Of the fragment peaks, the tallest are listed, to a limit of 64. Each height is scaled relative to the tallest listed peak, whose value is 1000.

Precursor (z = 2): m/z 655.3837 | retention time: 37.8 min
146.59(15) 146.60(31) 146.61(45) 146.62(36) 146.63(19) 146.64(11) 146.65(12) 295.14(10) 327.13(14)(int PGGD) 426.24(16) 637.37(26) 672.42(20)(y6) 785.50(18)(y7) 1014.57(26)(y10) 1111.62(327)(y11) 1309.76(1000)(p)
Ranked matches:
1) VVPGGDLAKVQRA [probable]
Modified residues: none; Chemical formula: C57H100N18O17; Monoisotopic mass: 1308.7514 Da; Precursor mass error: +1.1 ppm; Intensity explained: 86%; Neutral mass: 1308.753 Da

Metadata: organism=Homo sapiens. Conditions of this sample: run type: fraction series; strain: SK-N-MC expressing HLA-A*02:01; material: cells; health: Ewing sarcoma; treatment: untreated; extract: HLA class I peptides (bb7.2 immunoprecipitation); fraction: 4. Which protease was used? None; the peptides were measured undigested. Which instrument? Orbitrap Fusion.